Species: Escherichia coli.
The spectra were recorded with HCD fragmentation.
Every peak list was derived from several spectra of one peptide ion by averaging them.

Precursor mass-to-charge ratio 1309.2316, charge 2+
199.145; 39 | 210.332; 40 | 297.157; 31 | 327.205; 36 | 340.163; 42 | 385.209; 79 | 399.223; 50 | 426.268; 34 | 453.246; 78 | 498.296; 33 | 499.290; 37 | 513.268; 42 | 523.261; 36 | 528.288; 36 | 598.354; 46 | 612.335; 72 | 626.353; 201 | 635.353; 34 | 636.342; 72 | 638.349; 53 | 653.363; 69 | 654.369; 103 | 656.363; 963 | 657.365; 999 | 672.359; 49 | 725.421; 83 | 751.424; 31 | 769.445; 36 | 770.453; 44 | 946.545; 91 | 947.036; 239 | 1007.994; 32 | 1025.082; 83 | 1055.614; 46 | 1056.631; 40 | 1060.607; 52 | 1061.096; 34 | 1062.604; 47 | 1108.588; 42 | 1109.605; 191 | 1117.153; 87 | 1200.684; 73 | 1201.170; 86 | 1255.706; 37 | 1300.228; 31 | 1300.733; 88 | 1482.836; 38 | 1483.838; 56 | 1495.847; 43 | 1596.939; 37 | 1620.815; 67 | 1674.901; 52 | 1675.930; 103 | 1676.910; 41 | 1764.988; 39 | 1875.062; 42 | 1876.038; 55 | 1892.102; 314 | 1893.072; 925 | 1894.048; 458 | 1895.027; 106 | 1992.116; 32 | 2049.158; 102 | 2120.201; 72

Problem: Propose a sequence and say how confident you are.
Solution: VVADIAGVPAQIN[Deamidated]IAEVRKPELDAK
Certainty: 95%

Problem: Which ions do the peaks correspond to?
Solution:
- b2, 199.145
- int(PAQ), 297.157
- b4, 385.209
- int(VADI), 399.223
- b5, 498.296
- a7, 598.354
- b7, 626.353
- int(PAQIN[Deamidated]I), 638.349
- y6-H2O, 654.369
- y6, 672.359
- b8, 725.421
- y17++, 947.036
- y19++, 1025.082
- y9, 1055.614
- y9 isotope, 1056.631
- y20++, 1060.607
- y20++ isotope, 1061.096
- y21-NH3++, 1108.588
- y21++, 1117.153
- b23++, 1200.684
- y23-H2O++, 1201.170
- y11, 1255.706
- precursor-H2O++, 1300.228
- precursor-NH3++, 1300.733
- y13, 1483.838
- y14, 1596.939
- y17-H2O, 1875.062
- y17-NH3, 1876.038
- y17, 1893.072
- y17 isotope, 1894.048
- y17 2nd isotope, 1895.027
- y18, 1992.116
- y19, 2049.158
- y20, 2120.201

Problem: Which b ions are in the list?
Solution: b2, b4, b5, b7, b8 and b23.

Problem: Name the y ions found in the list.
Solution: y6, y9, y11, y13, y14, y17, y18, y19, y20 and y21.

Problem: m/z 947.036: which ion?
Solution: Peak at m/z 947.036, assigned y17++: the last 17 residues (PAQINIAEVRKPELDAK), charge 2+.

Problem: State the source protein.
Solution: Small ribosomal subunit protein uS3 (rpsC, P0A7V3), residues 90 to 114.